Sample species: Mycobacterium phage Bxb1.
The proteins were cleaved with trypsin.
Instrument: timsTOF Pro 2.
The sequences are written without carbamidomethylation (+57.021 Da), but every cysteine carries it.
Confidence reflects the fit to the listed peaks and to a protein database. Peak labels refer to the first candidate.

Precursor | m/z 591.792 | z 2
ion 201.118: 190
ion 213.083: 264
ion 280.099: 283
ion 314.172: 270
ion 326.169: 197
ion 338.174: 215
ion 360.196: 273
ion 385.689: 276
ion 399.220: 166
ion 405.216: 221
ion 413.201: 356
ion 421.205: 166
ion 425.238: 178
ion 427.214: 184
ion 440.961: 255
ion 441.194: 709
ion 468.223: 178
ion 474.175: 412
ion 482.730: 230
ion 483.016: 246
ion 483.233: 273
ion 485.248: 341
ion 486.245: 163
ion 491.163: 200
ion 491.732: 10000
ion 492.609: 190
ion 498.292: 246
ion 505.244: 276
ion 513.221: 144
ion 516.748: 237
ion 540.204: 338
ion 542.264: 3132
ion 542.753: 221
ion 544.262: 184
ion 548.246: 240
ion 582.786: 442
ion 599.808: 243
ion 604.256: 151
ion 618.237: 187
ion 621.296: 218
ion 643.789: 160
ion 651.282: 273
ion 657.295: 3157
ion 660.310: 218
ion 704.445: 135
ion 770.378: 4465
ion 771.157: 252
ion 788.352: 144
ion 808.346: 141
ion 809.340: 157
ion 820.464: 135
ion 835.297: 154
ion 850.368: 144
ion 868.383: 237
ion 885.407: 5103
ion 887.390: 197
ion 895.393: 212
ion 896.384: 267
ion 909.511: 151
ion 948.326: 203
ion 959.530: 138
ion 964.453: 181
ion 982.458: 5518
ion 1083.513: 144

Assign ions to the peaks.
485.25 y_3 +FYR, 542.26 y_4 +G, 657.30 y_5 +D, 770.38 y_6 +L, 385.69 y_6 2+, 885.41 y_7 +D, 982.46 y_8 +P, 491.73 y_8 2+, 1083.51 y_9 +T, 413.20 b_4, 468.22 y_3-NH3, 868.38 y_7-NH3, 964.45 y_8-H2O, 482.73 y_8-H2O 2+, 582.79 precursor-H2O 2+, 213.08 int. PD, 326.17 int. PDL, 427.21 int. TPDL, 441.19 int. PDLD, 483.23 y_8-H2O 2+ 13C

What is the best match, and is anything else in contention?
VTPDLDGFYR, near certain, 99%

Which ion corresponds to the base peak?
The peak at m/z 491.732 comes from y_8 2+, that is, the last 8 residues (PDLDGFYR), charge 2+.

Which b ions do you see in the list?
b4.

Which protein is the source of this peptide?
Tapemeasure protein (22, Q9B099), residues 14 to 23.